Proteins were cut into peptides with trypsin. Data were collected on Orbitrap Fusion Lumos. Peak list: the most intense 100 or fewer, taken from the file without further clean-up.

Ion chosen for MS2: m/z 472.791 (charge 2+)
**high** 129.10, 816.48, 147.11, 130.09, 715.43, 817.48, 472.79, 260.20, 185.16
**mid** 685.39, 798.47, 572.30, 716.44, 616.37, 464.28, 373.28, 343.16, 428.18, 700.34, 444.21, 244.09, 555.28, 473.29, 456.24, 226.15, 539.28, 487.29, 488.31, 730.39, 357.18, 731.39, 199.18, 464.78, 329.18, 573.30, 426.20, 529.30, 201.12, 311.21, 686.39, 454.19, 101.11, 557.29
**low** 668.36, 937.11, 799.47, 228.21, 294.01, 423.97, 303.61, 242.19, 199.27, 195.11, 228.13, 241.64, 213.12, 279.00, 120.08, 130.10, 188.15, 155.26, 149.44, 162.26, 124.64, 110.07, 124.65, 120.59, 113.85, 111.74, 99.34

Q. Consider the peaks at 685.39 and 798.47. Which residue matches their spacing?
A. The distance between the peaks is 113.08, which fits the residue mass of leucine or isoleucine (L/I), 113.08.

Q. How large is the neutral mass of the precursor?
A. Take the m/z, subtract 1.00728, multiply what remains by 2, and you get 943.567 Da.

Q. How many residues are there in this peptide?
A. It has 8 residues.

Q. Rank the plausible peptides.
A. KTVQDILK
P(correct): 99%

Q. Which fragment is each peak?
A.
- 101.11: a1
- 129.10: y1-H2O
- 130.09: y1-NH3
- 130.10: y1-H2O 13C
- 147.11: y1
- 201.12: internal-TV
- 213.12: b2-NH3
- 228.13: internal-VQ
- 242.19: y2-H2O
- 244.09: internal-QD
- 260.20: y2
- 311.21: b3-H2O
- 329.18: internal-TVQ
- 343.16: internal-VQD
- 357.18: internal-QDI
- 373.28: y3
- 444.21: internal-TVQD
- 456.24: internal-VQDI
- 464.28: prec-NH3(2+)
- 464.78: prec-NH3(2+) 13C
- 472.79: prec(2+)
- 473.29: prec(2+) 13C
- 488.31: y4
- 555.28: b5-NH3
- 572.30: b5
- 573.30: b5 13C
- 616.37: y5
- 668.36: b6-NH3
- 685.39: b6
- 686.39: b6 13C
- 715.43: y6
- 716.44: y6 13C
- 798.47: b7
- 799.47: b7 13C
- 816.48: y7
- 817.48: y7 13C

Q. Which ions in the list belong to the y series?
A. y1, y2, y3, y4, y5, y6 and y7.

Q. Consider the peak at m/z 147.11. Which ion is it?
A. The peak at m/z 147.11 belongs to y1, i.e. the last residue (K), charge 1+.